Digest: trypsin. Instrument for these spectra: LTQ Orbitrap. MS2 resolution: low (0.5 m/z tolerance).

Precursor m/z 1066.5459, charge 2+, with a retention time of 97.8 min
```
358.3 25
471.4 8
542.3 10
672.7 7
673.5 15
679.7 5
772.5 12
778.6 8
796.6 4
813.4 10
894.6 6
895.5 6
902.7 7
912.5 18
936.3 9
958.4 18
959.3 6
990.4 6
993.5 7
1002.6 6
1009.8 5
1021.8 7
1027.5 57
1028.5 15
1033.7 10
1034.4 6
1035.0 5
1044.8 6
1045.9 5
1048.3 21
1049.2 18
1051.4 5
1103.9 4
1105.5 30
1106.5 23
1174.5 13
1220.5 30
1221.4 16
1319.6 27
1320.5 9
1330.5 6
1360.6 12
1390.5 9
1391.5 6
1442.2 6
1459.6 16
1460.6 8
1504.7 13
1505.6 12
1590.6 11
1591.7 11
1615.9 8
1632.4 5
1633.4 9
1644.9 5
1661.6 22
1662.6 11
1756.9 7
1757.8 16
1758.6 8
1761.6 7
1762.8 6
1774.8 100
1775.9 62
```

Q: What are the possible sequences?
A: KLEEQNAVDFWVMALPNK, probability 99%

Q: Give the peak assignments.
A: 1774.8: b15, 1775.9: b15 13C, 1027.5: b9, 1105.5: y9, 1220.5: y10, 1319.6: y11, 358.3: y3, 1106.5: y9 13C, 1661.6: b14, 912.5: b8, 958.4: y8, 1459.6: b12, 1221.4: y10 13C, 1757.8: b15-NH3, 673.5: y6, 1028.5: b9 13C, 1174.5: b10, 1504.7: y13, 1360.6: b11, 772.5: y7, 1505.6: y13 13C, 1662.6: b14 13C, 1590.6: b13, 1591.7: b13 13C, 542.3: y5, 813.4: b7, 1320.5: y11 13C, 1390.5: y12, 471.4: y4, 1460.6: b12 13C, 1758.6: b15-NH3 13C, 1615.9: y14-NH3, 1756.9: b15-H2O, 1761.6: y15, 1391.5: y12 13C, 959.3: y8 13C, 1762.8: y15 13C, 1002.6: y17(2+), 1644.9: b14-NH3

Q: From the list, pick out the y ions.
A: y3, y4, y5, y6, y7, y8, y9, y10, y11, y12, y13, y15 and y17.

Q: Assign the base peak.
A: Identity of m/z 1774.8: b15 - the first 15 residues (KLEEQNAVDFWVMAL), charge 1+.